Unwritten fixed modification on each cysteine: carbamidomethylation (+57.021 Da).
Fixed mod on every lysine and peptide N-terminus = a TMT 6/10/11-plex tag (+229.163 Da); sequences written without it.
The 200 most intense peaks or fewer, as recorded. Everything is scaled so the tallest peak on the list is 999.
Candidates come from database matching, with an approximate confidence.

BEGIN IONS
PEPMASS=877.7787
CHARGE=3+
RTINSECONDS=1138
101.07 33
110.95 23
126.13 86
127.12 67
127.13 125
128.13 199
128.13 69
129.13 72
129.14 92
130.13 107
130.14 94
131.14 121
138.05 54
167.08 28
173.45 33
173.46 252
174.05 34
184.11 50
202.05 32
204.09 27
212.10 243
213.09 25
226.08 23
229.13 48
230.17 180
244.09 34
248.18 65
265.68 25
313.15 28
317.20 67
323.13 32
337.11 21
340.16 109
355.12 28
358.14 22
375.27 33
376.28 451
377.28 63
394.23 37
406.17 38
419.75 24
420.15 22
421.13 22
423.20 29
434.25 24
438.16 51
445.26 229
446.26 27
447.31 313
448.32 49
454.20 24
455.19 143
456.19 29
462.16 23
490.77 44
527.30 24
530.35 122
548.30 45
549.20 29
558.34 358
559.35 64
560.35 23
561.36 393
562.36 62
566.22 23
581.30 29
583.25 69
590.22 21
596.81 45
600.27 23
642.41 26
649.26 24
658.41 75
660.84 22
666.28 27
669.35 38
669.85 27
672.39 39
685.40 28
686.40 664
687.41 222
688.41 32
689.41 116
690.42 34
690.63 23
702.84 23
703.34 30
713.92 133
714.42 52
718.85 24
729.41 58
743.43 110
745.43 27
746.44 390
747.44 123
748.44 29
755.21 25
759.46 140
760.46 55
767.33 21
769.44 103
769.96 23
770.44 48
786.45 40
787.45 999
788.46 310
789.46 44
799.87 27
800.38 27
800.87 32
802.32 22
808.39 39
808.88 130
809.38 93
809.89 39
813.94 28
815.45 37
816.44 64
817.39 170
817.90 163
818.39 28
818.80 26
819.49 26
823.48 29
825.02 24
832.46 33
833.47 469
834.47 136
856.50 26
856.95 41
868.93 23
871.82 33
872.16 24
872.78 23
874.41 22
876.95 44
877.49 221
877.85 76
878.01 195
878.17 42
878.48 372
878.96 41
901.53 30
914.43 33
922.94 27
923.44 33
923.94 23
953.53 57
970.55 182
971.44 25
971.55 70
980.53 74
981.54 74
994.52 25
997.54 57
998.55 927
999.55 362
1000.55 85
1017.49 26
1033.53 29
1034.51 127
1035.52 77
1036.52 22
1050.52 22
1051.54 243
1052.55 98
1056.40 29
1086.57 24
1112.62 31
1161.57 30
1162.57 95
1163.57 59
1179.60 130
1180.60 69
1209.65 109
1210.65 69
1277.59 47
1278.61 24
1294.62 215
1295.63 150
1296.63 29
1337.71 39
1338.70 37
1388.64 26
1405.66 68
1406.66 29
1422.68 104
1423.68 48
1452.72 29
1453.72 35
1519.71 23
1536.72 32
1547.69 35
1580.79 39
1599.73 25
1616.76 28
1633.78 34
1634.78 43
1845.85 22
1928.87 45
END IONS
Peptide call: SQIQTPNPNQDQW[+31.9898]SGQNAK, probability 90%
Mods: dioxidation on W13
Elemental formula: C105[13C]8H177N31[15N]2O39
Calculated monoisotopic mass: 2630.3091 Da
Precursor mass error: +2.0 ppm
Intensity explained: 77%
Bonds covered: 18 of 18
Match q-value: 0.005
From protein: Semenogelin-2 (SEMG2, Q02383)
Location: 506-524
Precursor neutral mass: 2630.314 Da
Order not fixed by the main ion series: none
Ions assigned: 101.07 is Q immonium, 126.13 is reporter ion, 127.12 is reporter ion, 127.13 is reporter ion, 128.13 is reporter ion, 128.13 is reporter ion, 129.13 is reporter ion, 129.14 is reporter ion, 130.13 is reporter ion, 130.14 is reporter ion, 131.14 is reporter ion, 184.11 is internal PN-CO, 212.10 is internal PN, 230.17 is cleaved tag, 244.09 is internal QD, 313.15 is internal TPN, 317.20 is b1, 340.16 is internal PNQ, 358.14 is internal NQD, 376.28 is y1, 377.28 is y1 isotope, 423.20 is internal PNPN, 445.26 is b2, 446.26 is b2 isotope, 447.31 is y2, 448.32 is y2 isotope, 454.20 is internal NPNQ, 455.19 is internal PNQD, 456.19 is internal PNQD isotope, 462.16 is internal DQW[+31.9898], 530.35 is a3, 558.34 is b3, 559.35 is b3 isotope, 560.35 is b3 2nd isotope, 561.36 is y3, 562.36 is y3 isotope, 581.30 is y8-H2O++, 583.25 is internal PNQDQ, 590.22 is internal QDQW[+31.9898], 658.41 is a4, 666.28 is internal PNPNQD, 672.39 is y4-NH3, 686.40 is b4, 687.41 is b4 isotope, 688.41 is b4 2nd isotope, 689.41 is y4, 690.42 is y4 isotope, 702.84 is y10-H2O++, 703.34 is y10-H2O++ isotope, 729.41 is y5-NH3, 746.44 is y5, 747.44 is y5 isotope, 748.44 is y5 2nd isotope, 759.46 is a5, 760.46 is a5 isotope, 769.44 is b5-H2O, 770.44 is b5-H2O isotope, 787.45 is b5, 788.46 is b5 isotope, 789.46 is b5 2nd isotope, 808.39 is y12-H2O++, 808.88 is y12-NH3++, 809.38 is y12-NH3++ isotope, 815.45 is y6-H2O, 816.44 is y6-NH3, 817.39 is y12++, 817.90 is y12++ isotope, 818.39 is y12++ 2nd isotope, 833.47 is y6, 834.47 is y6 isotope, 874.41 is y13++, 914.43 is y14-NH3++, 922.94 is y14++, 923.44 is y14++ isotope, 923.94 is y14++ 2nd isotope, 970.55 is a7, 971.55 is a7 isotope, 980.53 is b7-H2O, 981.54 is b7-H2O isotope, 998.55 is b7, 999.55 is b7 isotope, 1000.55 is b7 2nd isotope, 1033.53 is y7-H2O, 1034.51 is y7-NH3, 1035.52 is y7-NH3 isotope, 1036.52 is y7-NH3 2nd isotope, 1051.54 is y7, 1052.55 is y7 isotope, 1162.57 is y8-NH3, 1163.57 is y8-NH3 isotope, 1179.60 is y8, 1180.60 is y8 isotope, 1209.65 is b9, 1210.65 is b9 isotope, 1277.59 is y9-NH3, 1294.62 is y9, 1295.63 is y9 isotope, 1296.63 is y9 2nd isotope, 1337.71 is b10, 1405.66 is y10-NH3, 1406.66 is y10-NH3 isotope, 1422.68 is y10, 1423.68 is y10 isotope, 1452.72 is b11, 1453.72 is b11 isotope, 1519.71 is y11-NH3, 1536.72 is y11, 1580.79 is b12, 1616.76 is y12-NH3, 1633.78 is y12, 1634.78 is y12 isotope

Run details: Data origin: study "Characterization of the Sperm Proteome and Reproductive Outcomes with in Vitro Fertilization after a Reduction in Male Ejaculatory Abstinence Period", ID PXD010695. Derived from Homo sapiens. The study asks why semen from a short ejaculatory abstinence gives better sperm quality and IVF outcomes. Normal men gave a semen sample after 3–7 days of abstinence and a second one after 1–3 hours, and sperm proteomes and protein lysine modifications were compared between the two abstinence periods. Conditions of this sample: material: sperm from semen; clinical group: normal. The peptides result from digestion with trypsin. Instrument: Orbitrap Fusion (fragmentation by HCD).